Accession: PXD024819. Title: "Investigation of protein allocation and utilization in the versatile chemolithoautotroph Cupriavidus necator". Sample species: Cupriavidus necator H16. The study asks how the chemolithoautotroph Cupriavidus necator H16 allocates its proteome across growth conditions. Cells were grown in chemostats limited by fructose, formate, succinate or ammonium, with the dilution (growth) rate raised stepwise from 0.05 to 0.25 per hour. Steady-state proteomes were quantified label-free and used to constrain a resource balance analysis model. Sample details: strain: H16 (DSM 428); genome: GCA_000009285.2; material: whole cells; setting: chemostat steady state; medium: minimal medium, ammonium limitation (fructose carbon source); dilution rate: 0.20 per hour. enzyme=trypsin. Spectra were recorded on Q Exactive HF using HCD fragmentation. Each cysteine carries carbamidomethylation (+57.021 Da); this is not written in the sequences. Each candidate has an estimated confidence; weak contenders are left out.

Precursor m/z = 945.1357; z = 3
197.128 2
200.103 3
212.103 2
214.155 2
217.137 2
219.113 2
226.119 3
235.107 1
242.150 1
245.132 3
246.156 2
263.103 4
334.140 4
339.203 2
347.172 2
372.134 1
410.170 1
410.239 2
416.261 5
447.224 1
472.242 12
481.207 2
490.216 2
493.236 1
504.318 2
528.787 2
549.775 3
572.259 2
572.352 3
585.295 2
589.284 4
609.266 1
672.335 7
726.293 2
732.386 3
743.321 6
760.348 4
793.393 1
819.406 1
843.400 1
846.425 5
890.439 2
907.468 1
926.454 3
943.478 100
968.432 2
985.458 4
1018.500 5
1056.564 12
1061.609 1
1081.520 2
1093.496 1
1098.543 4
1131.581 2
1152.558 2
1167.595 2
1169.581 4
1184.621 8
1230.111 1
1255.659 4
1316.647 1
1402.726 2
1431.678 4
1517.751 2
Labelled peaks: 943.48 y9, 1056.56 y10, 472.24 y9++, 1184.62 y11, 672.34 PQLAFD internal, 743.32 b7-NH3, 416.26 y4, 846.43 y8, 760.35 b7, 1169.58 b11, 1431.68 b13, 589.28 b5, 334.14 AFD internal, 1255.66 y12, 263.10 FD internal, 1098.54 b10, 985.46 b9, 245.13 b2, 732.39 y7, 926.45 y9-NH3, 572.35 y6, 200.10 AQ internal, 226.12 PQ internal, 1152.56 b11-NH3, 1081.52 b10-NH3, 347.17 FAQ internal, 410.24 PQLA internal, 1402.73 y13, 246.16 y2, 1517.75 y14, 339.20 PQL internal, 968.43 b9-NH3, 217.14 a2, 219.11 AF internal, 572.26 b5-NH3, 212.10 NP internal, 1167.60 y11-NH3, 528.79 y10++, 490.22 b4, 481.21 AFDF internal, 214.16 QL-CO internal, 410.17 FDF internal, 1316.65 b12, 242.15 QL internal, 235.11 FD-CO internal, 447.22 LAFD internal, 372.13 PNC internal
First choice: LMMNVGNPQLAFDFAQIPNCGVGLAR
Conf.: 99%
Molecular formula: C124H197N35O35S3
Cleavages seen: 18 of 25
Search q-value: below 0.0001
Source protein: Phosphoenolpyruvate synthase (ppsA, Q0KA33)
Residues: 489-514
Protein's organism: Cupriavidus necator